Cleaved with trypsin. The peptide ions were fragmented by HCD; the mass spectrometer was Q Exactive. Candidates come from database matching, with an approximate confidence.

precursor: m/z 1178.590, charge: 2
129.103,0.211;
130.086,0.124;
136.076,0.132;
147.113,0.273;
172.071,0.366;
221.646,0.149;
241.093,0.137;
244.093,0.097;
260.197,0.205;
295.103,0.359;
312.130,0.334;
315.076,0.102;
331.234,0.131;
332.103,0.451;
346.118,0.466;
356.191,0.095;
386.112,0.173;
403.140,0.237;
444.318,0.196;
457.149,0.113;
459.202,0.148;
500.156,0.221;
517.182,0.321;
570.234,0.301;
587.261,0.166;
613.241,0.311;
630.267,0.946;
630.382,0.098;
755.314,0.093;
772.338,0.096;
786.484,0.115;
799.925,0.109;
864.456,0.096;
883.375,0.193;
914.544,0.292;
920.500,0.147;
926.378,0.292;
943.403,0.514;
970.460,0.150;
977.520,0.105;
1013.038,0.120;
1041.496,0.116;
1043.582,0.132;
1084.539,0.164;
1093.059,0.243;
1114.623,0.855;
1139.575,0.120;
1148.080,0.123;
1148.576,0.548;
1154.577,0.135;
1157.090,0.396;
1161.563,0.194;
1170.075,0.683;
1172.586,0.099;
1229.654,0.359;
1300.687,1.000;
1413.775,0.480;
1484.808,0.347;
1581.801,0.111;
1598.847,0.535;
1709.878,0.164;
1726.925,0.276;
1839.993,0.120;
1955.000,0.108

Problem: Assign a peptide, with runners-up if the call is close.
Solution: (carb)-QC(cam)ANLQNAIADAEQRGELALK (prob. 0.85)

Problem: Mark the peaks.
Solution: 129.10 [y1-H2O], 130.09 [y1-NH3], 147.11 [y1], 172.07 [b1], 260.20 [y2], 315.08 [b2-NH3], 331.23 [y3], 332.10 [b2], 346.12 [int C(cam)AN], 356.19 [int NLQ], 386.11 [b3-NH3], 403.14 [b3], 444.32 [y4], 459.20 [int C(cam)ANL], 500.16 [b4-NH3], 517.18 [b4], 613.24 [b5-NH3], 630.27 [b5], 630.38 [y6], 786.48 [y7], 799.93 [y15++], 914.54 [y8], 920.50 [y17++], 926.38 [b8-NH3], 943.40 [b8], 977.52 [y18++], 1013.04 [y19++], 1043.58 [y9], 1084.54 [y20-NH3++], 1093.06 [y20++], 1114.62 [y10], 1170.08 [precursor-NH3++], 1229.65 [y11], 1300.69 [y12], 1413.78 [y13], 1484.81 [y14], 1598.85 [y15], 1709.88 [y16-NH3], 1726.93 [y16], 1839.99 [y17]